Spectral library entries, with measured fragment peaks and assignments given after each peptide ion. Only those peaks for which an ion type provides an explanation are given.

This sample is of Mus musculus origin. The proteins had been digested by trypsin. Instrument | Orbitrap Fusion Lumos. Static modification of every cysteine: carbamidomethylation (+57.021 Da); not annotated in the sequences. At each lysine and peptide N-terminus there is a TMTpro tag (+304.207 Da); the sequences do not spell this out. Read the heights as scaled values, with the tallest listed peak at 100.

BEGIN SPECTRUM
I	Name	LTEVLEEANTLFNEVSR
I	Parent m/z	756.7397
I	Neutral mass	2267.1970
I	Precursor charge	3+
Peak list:
pic 120.0805 / 20 imm(F)
pic 175.1186 / 15 y1
pic 215.1388 / 6 int TL
pic 241.0816 / 6 int EE-H2O
pic 243.1336 / 12 int LE
pic 259.0921 / 8 int EE
pic 262.1505 / 10 y2
pic 305.2140 / 13 whole tag
pic 361.2190 / 8 y3
pic 390.3033 / 7 a1
pic 418.2982 / 25 b1
pic 519.3455 / 13 b2
pic 604.3042 / 14 y5
pic 620.3932 / 7 a3
pic 648.3881 / 79 b3
pic 719.4617 / 9 a4
pic 747.4564 / 100 b4
pic 751.3726 / 43 y6
pic 860.5402 / 44 b5
pic 864.4557 / 28 y7
pic 965.5042 / 20 y8
pic 989.5823 / 17 b6
pic 1062.5232 / 10 y9-NH3
pic 1079.5465 / 28 y9
pic 1118.6262 / 8 b7
pic 1133.5596 / 8 y10-NH3
pic 1150.5833 / 15 y10
pic 1189.6603 / 6 b8
pic 1279.6243 / 9 y11
pic 1408.6656 / 8 y12
END SPECTRUM
Reliability: 99%

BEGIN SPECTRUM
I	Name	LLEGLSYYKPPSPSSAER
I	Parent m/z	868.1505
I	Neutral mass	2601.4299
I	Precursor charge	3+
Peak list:
pic 136.0754 / 12 imm(Y)
pic 175.1185 / 16 y1
pic 300.1546 / 4 int LEG
pic 305.2141 / 30 whole tag
pic 375.1987 / 4 y3
pic 390.3031 / 16 a1
pic 418.2980 / 31 b1
pic 531.3823 / 12 b2
pic 646.3150 / 15 y6
pic 660.4245 / 14 b3
pic 717.4457 / 14 b4
pic 733.3467 / 4 y7
pic 830.3998 / 17 y8
pic 830.5303 / 9 b5
pic 899.5511 / 4 b6-H2O
pic 909.4413 / 5 y9-H2O
pic 910.4272 / 19 y9-NH3
pic 917.5616 / 12 b6
pic 927.4519 / 100 y9
pic 1062.6136 / 6 b7-H2O
pic 1243.6899 / 5 b8
pic 1359.7507 / 9 y10
pic 1522.8168 / 6 y11
pic 1675.9869 / 7 b9
pic 1772.9043 / 5 y13
END SPECTRUM
Reliability: 99%

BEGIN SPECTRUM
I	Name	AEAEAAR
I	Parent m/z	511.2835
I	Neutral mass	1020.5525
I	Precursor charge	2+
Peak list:
pic 112.0869 / 9 imm(R-NH3)
pic 158.0923 / 28 y1-NH3
pic 175.1189 / 100 y1
pic 229.1295 / 17 y2-NH3
pic 246.1560 / 9 y2
pic 272.1240 / 13 int AEA
pic 300.1661 / 15 y3-NH3
pic 305.2143 / 14 whole tag
pic 317.1932 / 51 y3
pic 330.1297 / 7 int EAE
pic 376.2516 / 13 b1
pic 505.2940 / 25 b2
pic 517.2727 / 52 y5
pic 576.3311 / 28 b3
pic 677.3786 / 8 a4
pic 705.3733 / 48 b4
pic 776.4100 / 19 b5
pic 1021.5598 / 59 precursor
END SPECTRUM
Reliability: 99%